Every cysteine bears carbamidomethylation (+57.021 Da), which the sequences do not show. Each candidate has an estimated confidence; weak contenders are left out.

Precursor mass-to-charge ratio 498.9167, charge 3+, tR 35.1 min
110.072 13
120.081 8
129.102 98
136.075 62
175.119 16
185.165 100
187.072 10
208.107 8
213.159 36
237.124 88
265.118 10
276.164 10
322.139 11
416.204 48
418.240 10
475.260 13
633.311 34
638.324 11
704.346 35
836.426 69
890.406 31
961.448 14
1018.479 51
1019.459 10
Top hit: LVTYGAGEAGYHTR
Probability: 99%
Calculated mass: 1493.7263 Da
Share of listed intensity explained: 66%
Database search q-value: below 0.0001
Source protein: Rhamnan synthesis F family protein (NMQ05_11490, A0ACD4B2P7)
Location: 533-546
Neutral mass: 1493.728 Da
Order not fixed by the main ion series: L1-V2, T3-Y4, G7-E8, G10-H12
Peak annotations: [(110.072, "imm H"), (136.075, "imm Y"), (175.119, "y1"), (185.165, "a2"), (187.072, "int(GE)"), (213.159, "b2"), (237.124, "int(TY-CO)"), (265.118, "int(TY)"), (276.164, "y2"), (322.139, "int(TYG)"), (633.311, "y5"), (704.346, "y6"), (890.406, "y8"), (961.448, "y9"), (1018.479, "y10")]

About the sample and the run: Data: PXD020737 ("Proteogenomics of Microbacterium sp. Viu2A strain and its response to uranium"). Organism of origin: Microbacterium sp. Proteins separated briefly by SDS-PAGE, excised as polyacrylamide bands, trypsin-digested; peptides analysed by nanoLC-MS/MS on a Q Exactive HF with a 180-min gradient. Conditions of this sample: strain: Viu2A. The peptides result from digestion with trypsin. Instrument used: Q Exactive HF.